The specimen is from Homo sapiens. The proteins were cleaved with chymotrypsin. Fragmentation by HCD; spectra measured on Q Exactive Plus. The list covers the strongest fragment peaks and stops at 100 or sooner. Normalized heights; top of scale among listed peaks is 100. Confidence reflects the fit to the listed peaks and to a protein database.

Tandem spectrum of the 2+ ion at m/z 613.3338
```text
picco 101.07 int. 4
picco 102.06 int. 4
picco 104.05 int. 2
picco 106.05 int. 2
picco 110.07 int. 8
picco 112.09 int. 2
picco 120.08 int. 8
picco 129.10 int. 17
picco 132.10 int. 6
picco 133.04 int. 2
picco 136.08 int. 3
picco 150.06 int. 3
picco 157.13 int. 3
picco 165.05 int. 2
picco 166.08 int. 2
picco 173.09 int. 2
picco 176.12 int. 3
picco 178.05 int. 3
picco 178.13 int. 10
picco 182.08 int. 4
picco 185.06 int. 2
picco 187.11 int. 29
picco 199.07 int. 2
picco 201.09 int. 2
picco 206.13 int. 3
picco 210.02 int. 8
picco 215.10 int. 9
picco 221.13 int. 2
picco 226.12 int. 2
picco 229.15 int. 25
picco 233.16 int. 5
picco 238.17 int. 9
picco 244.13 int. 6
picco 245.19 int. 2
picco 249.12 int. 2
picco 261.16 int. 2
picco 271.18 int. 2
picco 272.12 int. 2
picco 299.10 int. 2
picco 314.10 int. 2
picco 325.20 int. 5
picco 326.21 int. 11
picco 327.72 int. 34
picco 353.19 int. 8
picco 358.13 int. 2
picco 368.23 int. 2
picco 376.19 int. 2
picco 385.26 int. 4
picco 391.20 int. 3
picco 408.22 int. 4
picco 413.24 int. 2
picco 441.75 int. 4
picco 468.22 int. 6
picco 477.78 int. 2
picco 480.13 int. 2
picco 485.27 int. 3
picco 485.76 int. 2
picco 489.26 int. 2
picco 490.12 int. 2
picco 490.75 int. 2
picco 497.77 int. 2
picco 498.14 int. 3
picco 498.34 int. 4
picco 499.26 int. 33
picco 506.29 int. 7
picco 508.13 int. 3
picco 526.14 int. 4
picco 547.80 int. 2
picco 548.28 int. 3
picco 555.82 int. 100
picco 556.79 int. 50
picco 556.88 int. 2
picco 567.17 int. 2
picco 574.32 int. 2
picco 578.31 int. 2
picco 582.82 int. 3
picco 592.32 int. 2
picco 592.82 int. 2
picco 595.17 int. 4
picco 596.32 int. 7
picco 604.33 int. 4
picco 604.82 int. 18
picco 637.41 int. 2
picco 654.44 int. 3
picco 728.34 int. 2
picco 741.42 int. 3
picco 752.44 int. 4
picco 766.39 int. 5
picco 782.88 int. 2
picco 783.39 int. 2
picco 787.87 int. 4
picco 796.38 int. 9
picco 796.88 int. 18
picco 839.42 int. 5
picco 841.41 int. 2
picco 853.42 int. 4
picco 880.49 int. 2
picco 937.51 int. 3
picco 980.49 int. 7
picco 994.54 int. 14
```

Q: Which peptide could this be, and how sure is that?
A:
#1 DVGGQDRIRPL	99%

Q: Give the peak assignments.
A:
101.07 imm. Q
112.09 imm. R-NH3
132.10 y1
187.11 a2
215.10 b2
229.15 y2
244.13 a3
272.12 b3
327.72 y5^2
358.13 GGQD internal
368.23 y3-NH3
385.26 y3
477.78 y8^2
490.75 b9-NH3^2
497.77 y9-NH3^2
498.34 y4
499.26 b9^2
506.29 y9^2
555.82 y10^2
604.33 prec-H2O^2
604.82 prec-NH3^2
637.41 y5-NH3
654.44 y5
728.34 b7
752.44 y6-NH3
841.41 b8
880.49 y7-NH3
937.51 y8-NH3
980.49 b9-NH3
994.54 y9-NH3